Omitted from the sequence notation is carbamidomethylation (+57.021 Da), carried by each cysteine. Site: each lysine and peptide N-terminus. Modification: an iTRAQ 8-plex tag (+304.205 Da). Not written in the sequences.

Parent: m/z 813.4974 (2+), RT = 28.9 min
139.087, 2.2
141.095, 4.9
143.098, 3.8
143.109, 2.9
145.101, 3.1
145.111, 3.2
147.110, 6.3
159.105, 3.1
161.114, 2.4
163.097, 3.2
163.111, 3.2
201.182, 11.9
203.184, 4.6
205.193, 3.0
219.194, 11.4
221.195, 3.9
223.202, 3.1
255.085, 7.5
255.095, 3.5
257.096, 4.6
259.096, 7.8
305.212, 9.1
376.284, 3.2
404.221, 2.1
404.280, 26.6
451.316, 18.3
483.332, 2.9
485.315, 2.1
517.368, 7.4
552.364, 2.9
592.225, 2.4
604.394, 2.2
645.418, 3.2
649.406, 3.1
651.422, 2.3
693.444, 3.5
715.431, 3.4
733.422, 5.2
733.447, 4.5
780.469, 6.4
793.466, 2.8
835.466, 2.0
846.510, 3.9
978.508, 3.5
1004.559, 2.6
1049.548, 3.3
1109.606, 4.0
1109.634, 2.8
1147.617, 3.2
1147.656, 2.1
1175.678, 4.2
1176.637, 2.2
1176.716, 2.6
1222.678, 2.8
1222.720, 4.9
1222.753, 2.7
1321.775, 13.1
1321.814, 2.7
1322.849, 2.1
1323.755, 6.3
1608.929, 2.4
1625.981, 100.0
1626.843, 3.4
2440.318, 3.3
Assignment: VLSEISLEK (0.99)
Precursor error: -3.6 ppm | Backbone bonds with an ion: 7 of 8 | From protein: Uncharacterized protein (Ahy_A06g027028, A0A445CME0) | Protein positions: 118-126 | Measured neutral mass: 1624.980 Da
What each peak is: 1625.981 precursor, 404.280 b1, 451.316 y1, 305.212 whole tag, 517.368 b2, 780.469 y4, 1222.720 y8, 733.447 b4, 1175.678 b8, 846.510 b5, 693.444 y3, 715.431 b4-H2O, 376.284 a1, 1109.634 y7, 604.394 b3

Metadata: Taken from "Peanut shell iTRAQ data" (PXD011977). The sample was obtained from Arachis hypogaea. Experimental condition: run type: fraction series; material: shell; extract: high-pH reversed-phase peptide fraction; itraq channels: mixed treatment conditions. Proteolysis: trypsin. Source instrument: TripleTOF 5600.